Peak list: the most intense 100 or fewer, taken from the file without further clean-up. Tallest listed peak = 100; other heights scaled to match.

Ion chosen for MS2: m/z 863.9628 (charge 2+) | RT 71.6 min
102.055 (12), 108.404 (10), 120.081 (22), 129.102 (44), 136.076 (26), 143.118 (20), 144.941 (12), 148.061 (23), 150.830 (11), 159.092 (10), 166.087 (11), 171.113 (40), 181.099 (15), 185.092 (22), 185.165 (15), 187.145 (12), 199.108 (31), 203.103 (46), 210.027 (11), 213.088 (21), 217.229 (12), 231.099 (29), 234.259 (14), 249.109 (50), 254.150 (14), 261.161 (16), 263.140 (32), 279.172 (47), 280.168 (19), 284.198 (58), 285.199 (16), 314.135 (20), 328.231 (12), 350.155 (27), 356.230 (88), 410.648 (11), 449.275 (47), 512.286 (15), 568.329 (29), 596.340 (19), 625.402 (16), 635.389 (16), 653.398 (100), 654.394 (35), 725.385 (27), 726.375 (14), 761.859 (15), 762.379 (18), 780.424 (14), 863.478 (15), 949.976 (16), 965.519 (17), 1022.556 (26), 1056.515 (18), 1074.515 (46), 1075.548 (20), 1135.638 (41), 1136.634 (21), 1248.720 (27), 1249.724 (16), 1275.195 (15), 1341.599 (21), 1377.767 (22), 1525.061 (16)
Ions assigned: [(102.06, "imm(E)"), (148.06, "y1"), (231.10, "y2-H2O"), (249.11, "y2"), (254.15, "int(GVP)"), (284.20, "int(GLI)"), (285.20, "int(GLI) 13C"), (328.23, "a4"), (350.16, "y3"), (356.23, "b4"), (568.33, "b13^2"), (625.40, "a7"), (635.39, "b7-H2O"), (653.40, "b7"), (762.38, "y7"), (1022.56, "b12"), (1056.52, "y11-H2O"), (1074.52, "y11"), (1135.64, "b13"), (1136.63, "b13 13C"), (1248.72, "b14"), (1249.72, "b14 13C"), (1377.77, "b15")]
Rank 1: KAGVPTVPGSAGLIETTE (near certain, 99%)
Precursor error: -2.2 ppm
Matched intensity: 46%
Observed mass: 1725.911 Da
Residues the ladder does not order: K1-V4, P5-V7, P8-A11

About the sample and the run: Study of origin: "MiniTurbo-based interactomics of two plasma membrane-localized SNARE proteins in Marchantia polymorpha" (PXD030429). Species of origin: Marchantia polymorpha. The study sets up miniTurbo-based proximity biotin labelling in the liverwort Marchantia polymorpha, using the plasma membrane SNARE proteins MpSYP12A and MpSYP13B as baits. Streptavidin pulldowns are compared with a Myc co-immunoprecipitation approach to identify candidate interactors of each SNARE. The proteins underwent trypsin digestion. Instrument and fragmentation method: Q Exactive, HCD.